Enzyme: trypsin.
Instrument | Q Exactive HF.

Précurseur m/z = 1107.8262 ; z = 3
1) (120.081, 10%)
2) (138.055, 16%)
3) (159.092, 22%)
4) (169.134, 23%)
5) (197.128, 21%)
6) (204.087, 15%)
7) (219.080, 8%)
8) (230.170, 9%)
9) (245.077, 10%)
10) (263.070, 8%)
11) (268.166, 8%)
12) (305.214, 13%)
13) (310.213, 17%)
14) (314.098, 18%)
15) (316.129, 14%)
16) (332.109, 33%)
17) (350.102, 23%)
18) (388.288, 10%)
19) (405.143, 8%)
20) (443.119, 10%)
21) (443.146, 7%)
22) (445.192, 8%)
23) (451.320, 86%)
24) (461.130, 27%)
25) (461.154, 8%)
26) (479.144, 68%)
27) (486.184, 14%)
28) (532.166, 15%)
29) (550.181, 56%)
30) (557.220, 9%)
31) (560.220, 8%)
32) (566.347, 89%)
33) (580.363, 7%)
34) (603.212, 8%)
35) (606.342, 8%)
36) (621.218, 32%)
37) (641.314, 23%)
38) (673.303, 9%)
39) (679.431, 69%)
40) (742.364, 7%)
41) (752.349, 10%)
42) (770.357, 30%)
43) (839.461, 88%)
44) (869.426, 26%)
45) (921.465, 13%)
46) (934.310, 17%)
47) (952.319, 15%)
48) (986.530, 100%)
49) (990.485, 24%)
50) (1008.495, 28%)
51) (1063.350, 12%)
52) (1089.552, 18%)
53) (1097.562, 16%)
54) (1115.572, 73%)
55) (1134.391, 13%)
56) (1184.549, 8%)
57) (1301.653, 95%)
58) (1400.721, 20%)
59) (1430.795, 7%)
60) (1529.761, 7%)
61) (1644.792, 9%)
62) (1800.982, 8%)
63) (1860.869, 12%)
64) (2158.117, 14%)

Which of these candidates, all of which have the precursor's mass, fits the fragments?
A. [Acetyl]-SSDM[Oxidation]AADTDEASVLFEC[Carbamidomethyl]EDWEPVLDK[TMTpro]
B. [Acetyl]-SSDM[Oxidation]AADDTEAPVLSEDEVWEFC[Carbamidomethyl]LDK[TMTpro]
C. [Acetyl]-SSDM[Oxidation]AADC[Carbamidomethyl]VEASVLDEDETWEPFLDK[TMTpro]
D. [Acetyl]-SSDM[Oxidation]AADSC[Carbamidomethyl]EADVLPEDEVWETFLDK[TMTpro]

The answer is B. Matched ions (b and y): 8 for A, 16 for B, 7 for C and 7 for D.

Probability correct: 99%
Fragment matches: y(1) +K[TMTpro] at 451.320; y(2) +D at 566.347; y(3) +L at 679.431; y(4) +C[Carbamidomethyl] at 839.461; y(5) +F at 986.530; y(6) +E at 1115.572; y(7) +W at 1301.653; y(8) +V at 1400.721; y(9) +E at 1529.761; y(10) +D at 1644.792; y(12) +SE at 1860.869; b(3) +[Acetyl]-SSD at 332.109; b(4) +M[Oxidation] at 479.144; b(5) +A at 550.181; b(6) +A at 621.218; b(9) +DDT at 952.319; y(6)-H2O at 1097.562; b(3)-H2O at 314.098; b(4)-H2O at 461.130; b(5)-CH4SO at 486.184; b(5)-H2O at 532.166; b(6)-CH4SO at 557.220; b(6)-H2O at 603.212; b(9)-H2O at 934.310; b(10)-H2O at 1063.350; b(11)-H2O at 1134.391; int PV-CO at 169.134; int PV at 197.128; int M[Oxidation]A at 219.080; int ED at 245.077; int DM[Oxidation] at 263.070; int APV at 268.166; int PVL at 310.213; int WE at 316.129; int SDM[Oxidation] at 350.102; int DM[Oxidation]AA at 405.143; int LSED at 445.192; int DDTE at 461.154; int PVLSED at 641.314; imm(F) at 120.081; imm(W) at 159.092; intact tag at 305.214